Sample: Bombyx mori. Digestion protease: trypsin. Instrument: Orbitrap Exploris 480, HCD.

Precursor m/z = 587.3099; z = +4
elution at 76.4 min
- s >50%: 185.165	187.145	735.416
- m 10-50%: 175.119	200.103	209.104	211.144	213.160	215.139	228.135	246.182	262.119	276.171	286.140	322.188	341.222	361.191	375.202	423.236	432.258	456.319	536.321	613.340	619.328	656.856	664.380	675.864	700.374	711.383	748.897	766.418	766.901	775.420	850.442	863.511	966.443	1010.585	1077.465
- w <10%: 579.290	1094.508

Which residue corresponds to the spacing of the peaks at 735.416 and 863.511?
Subtraction gives 128.095, which matches the residue mass of lysine (K) (128.095).

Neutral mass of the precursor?
With 1.00728 as the proton mass, (m/z − 1.00728) × 4 = 2345.210 Da.

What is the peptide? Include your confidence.
TLAHLQEGPSSGSAFKAQFTIR
Probability: 99%

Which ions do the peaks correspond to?
175.119 = y1, 735.416 = y6, 863.511 = y7, 432.258 = y7(2+), 1010.585 = y8, 613.340 = y11(2+), 656.856 = y12(2+), 700.374 = y13(2+), 748.897 = y14(2+), 215.139 = b2, 423.236 = b4, 536.321 = b5, 664.380 = b6, 850.442 = b8, 187.145 = a2, 200.103 = internal-AQ, 209.104 = internal-AH, 276.171 = internal-FK, 322.188 = internal-LAH

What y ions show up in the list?
y1, y6, y7, y8, y11, y12, y13 and y14.

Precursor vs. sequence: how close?
-1.0 ppm, based on a calculated m/z of 587.3105.

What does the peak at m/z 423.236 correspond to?
The ion observed at m/z 423.236 is b4. It represents the first 4 residues (TLAH), charge 1+.

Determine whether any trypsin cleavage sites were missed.
Missed sites: 1, after K16.